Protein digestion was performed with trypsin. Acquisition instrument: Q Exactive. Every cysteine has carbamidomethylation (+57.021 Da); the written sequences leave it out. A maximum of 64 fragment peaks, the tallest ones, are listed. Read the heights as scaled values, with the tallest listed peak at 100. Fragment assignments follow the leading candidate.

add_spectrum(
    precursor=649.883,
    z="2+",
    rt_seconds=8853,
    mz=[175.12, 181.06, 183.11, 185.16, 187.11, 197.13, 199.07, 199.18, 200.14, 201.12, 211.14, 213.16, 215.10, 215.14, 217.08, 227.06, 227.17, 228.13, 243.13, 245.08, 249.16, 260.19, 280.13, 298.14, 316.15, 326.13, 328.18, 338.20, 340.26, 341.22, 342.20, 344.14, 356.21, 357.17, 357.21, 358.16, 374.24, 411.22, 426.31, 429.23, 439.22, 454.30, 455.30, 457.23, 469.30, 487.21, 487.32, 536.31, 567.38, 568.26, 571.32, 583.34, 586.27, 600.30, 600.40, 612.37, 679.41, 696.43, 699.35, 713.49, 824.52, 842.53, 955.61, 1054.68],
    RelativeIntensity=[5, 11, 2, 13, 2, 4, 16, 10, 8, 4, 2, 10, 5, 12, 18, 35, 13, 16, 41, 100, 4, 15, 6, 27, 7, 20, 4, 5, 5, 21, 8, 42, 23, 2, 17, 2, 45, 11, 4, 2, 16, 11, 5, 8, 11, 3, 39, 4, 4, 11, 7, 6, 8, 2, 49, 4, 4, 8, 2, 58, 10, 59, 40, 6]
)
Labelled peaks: [(185.16, "int(VL-CO)"), (187.11, "int(DV-CO)"), (199.18, "int(IL-CO)"), (200.14, "int(LN-CO)"), (213.16, "int(VL)"), (215.10, "int(DV)"), (215.14, "int(LE-CO)"), (217.08, "a2"), (227.06, "b2-H2O"), (227.17, "int(IL)"), (228.13, "int(LN)"), (243.13, "int(LE)"), (245.08, "b2"), (260.19, "y2"), (316.15, "a3"), (326.13, "b3-H2O"), (328.18, "int(DVL)"), (338.20, "int(LEI-H2O)"), (340.26, "int(ILL)"), (341.22, "int(LLN)"), (344.14, "b3"), (356.21, "int(LEI)"), (357.21, "y3-NH3"), (374.24, "y3"), (429.23, "a4"), (439.22, "b4-H2O"), (454.30, "int(ILLN)"), (457.23, "b4"), (469.30, "int(LEIL)"), (487.32, "y4"), (568.26, "b5-H2O"), (586.27, "b5"), (600.40, "y5"), (699.35, "b6"), (713.49, "y6"), (824.52, "y7-H2O"), (842.53, "y7"), (955.61, "y8"), (1054.68, "y9")]
Best match: EDVLEILLNLK (very strong, 99%)
PTMs: none
Formula: C59H103N13O19
Theoretical neutral mass: 1297.7493 Da
Precursor neutral mass: 1297.751 Da